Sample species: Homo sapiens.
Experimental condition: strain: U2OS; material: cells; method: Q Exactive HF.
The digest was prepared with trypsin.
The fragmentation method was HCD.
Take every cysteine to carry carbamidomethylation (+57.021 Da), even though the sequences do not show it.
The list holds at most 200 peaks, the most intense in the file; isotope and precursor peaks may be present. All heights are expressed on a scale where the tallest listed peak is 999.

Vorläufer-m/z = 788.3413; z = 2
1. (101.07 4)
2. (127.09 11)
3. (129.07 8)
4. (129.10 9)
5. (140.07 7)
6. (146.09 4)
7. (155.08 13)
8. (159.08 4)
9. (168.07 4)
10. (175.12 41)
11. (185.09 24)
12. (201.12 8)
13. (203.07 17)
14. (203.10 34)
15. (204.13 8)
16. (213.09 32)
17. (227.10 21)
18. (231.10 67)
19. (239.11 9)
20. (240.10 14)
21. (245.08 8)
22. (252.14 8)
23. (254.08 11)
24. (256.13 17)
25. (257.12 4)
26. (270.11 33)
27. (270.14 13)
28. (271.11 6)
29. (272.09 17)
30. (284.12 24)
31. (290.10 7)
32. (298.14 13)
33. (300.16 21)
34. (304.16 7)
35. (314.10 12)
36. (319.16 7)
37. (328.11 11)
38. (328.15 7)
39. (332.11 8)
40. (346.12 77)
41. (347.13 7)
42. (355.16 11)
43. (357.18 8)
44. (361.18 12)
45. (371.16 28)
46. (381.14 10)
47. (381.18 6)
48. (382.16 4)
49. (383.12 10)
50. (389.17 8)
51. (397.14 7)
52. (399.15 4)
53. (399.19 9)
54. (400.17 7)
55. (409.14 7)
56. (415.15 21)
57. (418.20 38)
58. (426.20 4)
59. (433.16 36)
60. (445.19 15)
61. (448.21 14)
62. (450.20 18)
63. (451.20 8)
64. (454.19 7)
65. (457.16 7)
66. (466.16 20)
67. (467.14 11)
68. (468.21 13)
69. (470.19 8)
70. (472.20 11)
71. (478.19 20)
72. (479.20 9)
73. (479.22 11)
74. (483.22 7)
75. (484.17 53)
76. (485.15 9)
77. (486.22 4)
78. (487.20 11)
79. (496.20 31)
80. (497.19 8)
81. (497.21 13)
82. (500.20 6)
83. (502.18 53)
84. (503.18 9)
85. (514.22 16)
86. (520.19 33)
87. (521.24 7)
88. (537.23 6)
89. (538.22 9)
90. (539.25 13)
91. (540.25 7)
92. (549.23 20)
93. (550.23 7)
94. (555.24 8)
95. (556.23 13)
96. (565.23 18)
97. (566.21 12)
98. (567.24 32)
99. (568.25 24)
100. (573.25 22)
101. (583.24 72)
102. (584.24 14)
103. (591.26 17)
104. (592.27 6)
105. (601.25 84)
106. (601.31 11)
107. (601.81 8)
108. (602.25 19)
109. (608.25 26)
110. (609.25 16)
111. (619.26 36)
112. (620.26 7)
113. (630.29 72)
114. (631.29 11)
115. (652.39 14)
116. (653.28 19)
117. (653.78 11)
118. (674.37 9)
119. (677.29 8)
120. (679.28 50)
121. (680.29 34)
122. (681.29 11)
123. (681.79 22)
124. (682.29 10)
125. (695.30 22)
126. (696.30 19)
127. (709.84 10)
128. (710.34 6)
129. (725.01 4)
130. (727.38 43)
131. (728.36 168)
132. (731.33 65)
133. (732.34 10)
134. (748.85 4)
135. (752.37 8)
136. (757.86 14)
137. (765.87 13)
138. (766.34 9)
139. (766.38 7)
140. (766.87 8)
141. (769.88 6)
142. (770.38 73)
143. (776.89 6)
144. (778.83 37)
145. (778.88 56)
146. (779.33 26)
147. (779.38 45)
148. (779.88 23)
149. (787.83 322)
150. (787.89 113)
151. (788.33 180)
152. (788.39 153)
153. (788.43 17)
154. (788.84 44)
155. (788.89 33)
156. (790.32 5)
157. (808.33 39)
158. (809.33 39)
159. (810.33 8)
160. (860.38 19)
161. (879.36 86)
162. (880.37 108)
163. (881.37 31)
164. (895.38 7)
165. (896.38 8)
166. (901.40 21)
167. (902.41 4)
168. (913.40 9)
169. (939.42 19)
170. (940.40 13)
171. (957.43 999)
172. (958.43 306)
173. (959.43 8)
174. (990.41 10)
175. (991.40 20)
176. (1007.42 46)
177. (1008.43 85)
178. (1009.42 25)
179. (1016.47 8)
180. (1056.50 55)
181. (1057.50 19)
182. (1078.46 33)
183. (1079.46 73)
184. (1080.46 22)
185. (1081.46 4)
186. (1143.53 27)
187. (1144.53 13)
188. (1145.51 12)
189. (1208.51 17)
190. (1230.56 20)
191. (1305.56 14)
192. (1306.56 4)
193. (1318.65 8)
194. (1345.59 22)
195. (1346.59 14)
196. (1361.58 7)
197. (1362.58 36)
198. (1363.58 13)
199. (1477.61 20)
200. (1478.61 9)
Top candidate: TEDSSVPETPDNER (0.99)
Modified residues: none | Molecular formula: C62H98N18O30 | Theoretical neutral mass: 1574.6696 Da | Share of listed intensity explained: 41% | Protein: SWI/SNF-related matrix-associated actin-dependent regulator of chromatin subfamily A containing DEAD/H box 1 (SMARCAD1, Q9H4L7) | Precursor neutral mass: 1574.668 Da | Order taken from the database: T1-E2, P10-D11
Fragment annotation: 175.12 y1; 203.07 internal DS; 203.10 a2; 213.09 b2-H2O; 227.10 internal PE; 231.10 b2; 245.08 internal ED; 272.09 internal DSS-H2O; 290.10 internal DSS; 304.16 y2; 314.10 internal EDS-H2O; 328.11 b3-H2O; 328.15 internal PET; 332.11 internal EDS; 346.12 b3; 347.13 b3 M+1; 389.17 internal DSSV; 415.15 b4-H2O; 418.20 y3; 433.16 b4; 479.22 y8++; 502.18 b5-H2O; 503.18 b5-H2O M+1; 520.19 b5; 591.26 a6; 592.27 a6 M+1; 601.25 b6-H2O; 602.25 b6-H2O M+1; 619.26 b6; 620.26 b6 M+1; 630.29 y5; 631.29 y5 M+1; 731.33 y6; 732.34 y6 M+1; 860.38 y7; 939.42 y8-H2O; 940.40 y8-NH3; 957.43 y8; 958.43 y8 M+1; 959.43 y8 M+2; 1056.50 y9; 1057.50 y9 M+1; 1143.53 y10; 1144.53 y10 M+1; 1230.56 y11; 1345.59 y12; 1346.59 y12 M+1
Apparently also in the isolation window: PDGPEAQAEACSGER [z=2] - 270.11 b3; 361.18 y3; 448.21 y4; 496.20 b5; 567.24 b6; 608.25 y5; 679.28 y6; 695.30 b7; 766.34 b8; 808.33 y7; 879.36 y8; 895.38 b9; 1007.42 y9; 1078.46 y10; 1361.58 y13